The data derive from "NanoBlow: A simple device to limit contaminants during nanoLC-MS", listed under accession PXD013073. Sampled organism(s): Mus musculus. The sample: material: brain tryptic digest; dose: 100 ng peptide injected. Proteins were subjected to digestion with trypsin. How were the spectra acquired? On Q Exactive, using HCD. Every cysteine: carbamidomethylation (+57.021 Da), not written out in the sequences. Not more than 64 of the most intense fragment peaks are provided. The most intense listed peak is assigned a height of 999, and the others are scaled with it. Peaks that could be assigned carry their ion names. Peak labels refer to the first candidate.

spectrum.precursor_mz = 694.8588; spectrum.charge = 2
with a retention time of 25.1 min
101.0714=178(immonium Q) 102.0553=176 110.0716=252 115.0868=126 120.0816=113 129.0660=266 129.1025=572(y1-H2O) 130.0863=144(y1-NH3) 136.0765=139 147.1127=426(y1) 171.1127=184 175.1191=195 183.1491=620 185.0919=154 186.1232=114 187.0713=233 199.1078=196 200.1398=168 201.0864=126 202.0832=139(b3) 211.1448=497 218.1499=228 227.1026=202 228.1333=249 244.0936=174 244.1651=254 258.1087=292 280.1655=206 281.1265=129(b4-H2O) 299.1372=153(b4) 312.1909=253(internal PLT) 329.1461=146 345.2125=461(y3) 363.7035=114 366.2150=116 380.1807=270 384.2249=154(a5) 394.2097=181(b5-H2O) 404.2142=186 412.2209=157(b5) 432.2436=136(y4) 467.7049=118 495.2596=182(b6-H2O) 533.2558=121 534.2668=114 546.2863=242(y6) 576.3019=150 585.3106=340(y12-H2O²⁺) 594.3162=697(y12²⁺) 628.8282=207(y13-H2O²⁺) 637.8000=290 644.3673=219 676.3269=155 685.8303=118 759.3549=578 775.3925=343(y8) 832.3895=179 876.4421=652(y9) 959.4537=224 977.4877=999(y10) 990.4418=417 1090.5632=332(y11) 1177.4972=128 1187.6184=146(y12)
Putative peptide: GGSPLTTTQGGSPTK
Confidence: firm
Modifications: none; Mass error: +6.3 ppm; Bond coverage: 9 of 14; Source protein: Catenin delta-2 (Ctnnd2, O35927); Protein positions: 262-276; Species: Mus musculus; Observed mass: 1387.703 Da